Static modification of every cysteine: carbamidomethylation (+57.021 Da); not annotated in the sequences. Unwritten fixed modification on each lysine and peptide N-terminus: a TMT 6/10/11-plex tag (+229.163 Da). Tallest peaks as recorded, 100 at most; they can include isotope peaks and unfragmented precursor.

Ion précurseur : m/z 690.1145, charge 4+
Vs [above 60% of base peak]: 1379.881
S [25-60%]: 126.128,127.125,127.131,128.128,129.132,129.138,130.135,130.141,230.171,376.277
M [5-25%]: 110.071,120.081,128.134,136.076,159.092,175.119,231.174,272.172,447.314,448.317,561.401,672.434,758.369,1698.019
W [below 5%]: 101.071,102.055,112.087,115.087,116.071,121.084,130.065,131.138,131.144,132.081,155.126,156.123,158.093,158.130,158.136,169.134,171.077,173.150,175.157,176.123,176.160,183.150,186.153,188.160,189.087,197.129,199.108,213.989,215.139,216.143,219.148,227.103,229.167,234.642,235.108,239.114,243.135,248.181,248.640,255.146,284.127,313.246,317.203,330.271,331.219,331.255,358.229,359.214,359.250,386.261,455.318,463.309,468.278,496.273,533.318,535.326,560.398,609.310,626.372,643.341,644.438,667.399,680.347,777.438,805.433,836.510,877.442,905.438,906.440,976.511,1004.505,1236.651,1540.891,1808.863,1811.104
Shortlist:
* EHFDFVLTSEAAGWPKPDPR - 90%
PTMs: only the fixed ones
Molecular formula: C122[13C]8H191N29[15N]2O35
Monoisotopic mass: 2756.4328 Da
Precursor mass error: -1.4 ppm
Matched intensity: 65%
Source protein: Haloacid dehalogenase-like hydrolase domain-containing protein 3 (HDHD3, Q9BSH5)
Residues: 152-171
Species: Homo sapiens
Order not fixed by the main ion series: L7-D18
Annotation: 129.132 reporter ion; 230.171 intact tag; 128.128 reporter ion; 130.135 reporter ion; 130.141 reporter ion; 127.131 reporter ion; 127.125 reporter ion; 129.138 reporter ion; 126.128 reporter ion; 128.134 reporter ion; 758.369 b4; 272.172 y2; 110.071 imm(H); 120.081 imm(F); 231.174 intact tag iso1; 175.119 y1; 159.092 imm(W); 496.273 b2; 131.138 reporter ion; 131.144 reporter ion; 667.399 PKPD internal; 877.442 a5; 359.214 b1; 255.146 y2-NH3; 248.640 b2++; 643.341 b3; 102.055 imm(E); 158.093 y1-NH3; 905.438 b5; 121.084 imm(F) iso1; 906.440 b5 iso1; 331.219 a1; 468.278 a2; 112.087 imm(R-NH3); 1004.505 b6; 176.123 y1 iso1; 976.511 a6

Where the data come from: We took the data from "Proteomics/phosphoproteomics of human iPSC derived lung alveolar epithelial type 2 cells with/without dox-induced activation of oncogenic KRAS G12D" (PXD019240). The sample is from Homo sapiens. Sample details: strain: iPSC line with NKX2-1 GFP and SFTPC tdTomato reporters; material: iPSC-derived alveolar epithelial type 2 cells; genotype: doxycycline-inducible KRAS G12D in AAVS1; extract: whole proteome; tmt mix: doxycycline vs vehicle. Proteins were cut into peptides with trypsin. Run on Q Exactive HF-X. Charge deconvolution was applied to those fragments whose charge was readable.